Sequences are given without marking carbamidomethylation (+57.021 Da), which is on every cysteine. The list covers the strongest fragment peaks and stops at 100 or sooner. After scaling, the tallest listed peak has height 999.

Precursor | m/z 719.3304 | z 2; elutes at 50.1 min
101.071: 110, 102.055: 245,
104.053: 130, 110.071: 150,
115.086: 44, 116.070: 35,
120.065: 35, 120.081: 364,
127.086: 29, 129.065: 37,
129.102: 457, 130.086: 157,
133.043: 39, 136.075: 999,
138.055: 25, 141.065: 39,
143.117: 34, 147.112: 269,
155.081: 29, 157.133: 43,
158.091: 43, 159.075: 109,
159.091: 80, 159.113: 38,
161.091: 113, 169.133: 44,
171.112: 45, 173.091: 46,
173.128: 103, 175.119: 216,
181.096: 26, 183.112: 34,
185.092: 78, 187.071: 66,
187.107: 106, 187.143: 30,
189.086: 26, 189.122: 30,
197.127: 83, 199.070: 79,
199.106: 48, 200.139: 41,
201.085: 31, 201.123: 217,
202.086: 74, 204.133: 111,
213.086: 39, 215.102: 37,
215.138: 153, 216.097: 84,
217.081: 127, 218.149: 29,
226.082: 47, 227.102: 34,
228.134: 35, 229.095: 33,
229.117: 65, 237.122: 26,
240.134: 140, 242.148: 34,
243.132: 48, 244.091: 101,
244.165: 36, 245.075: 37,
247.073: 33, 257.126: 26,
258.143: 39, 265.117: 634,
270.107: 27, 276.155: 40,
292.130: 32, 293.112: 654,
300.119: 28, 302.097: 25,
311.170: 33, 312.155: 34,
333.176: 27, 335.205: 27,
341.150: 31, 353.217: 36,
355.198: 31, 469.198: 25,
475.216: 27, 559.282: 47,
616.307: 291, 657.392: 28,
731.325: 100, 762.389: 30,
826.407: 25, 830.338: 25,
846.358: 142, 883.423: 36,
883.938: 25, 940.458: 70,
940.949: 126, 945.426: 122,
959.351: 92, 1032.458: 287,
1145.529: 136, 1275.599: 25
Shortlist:
#1 YEISVDDGPWEK [0.99]
Precursor mass error: +0.2 ppm; Cleavages seen: 9 of 11; Source protein: NAD kinase 2, mitochondrial (NADK2, Q4G0N4); Location: 291-302; Neutral mass: 1436.646 Da; Stretches of unproven order: Y1-E2, P9-W10
Peak annotations: 102.055 -> imm. E; 127.086 -> internal GP-CO; 129.102 -> y1-H2O; 130.086 -> y1-NH3; 136.075 -> imm. Y; 147.112 -> y1; 155.081 -> internal GP; 159.091 -> imm. W; 159.113 -> internal SV-CO; 173.128 -> internal IS-CO; 183.112 -> internal IS-H2O; 187.107 -> internal SV; 201.123 -> internal IS; 215.102 -> internal VD; 215.138 -> internal EI-CO; 243.132 -> internal EI; 258.143 -> y2-H2O; 265.117 -> a2; 270.107 -> internal DGP; 276.155 -> y2; 293.112 -> b2; 475.216 -> b4-H2O; 559.282 -> y4; 616.307 -> y5; 731.325 -> y6; 846.358 -> y7; 945.426 -> y8; 1032.458 -> y9; 1145.529 -> y10

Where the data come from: The sample was obtained from Homo sapiens. Peptides were fragmented with HCD.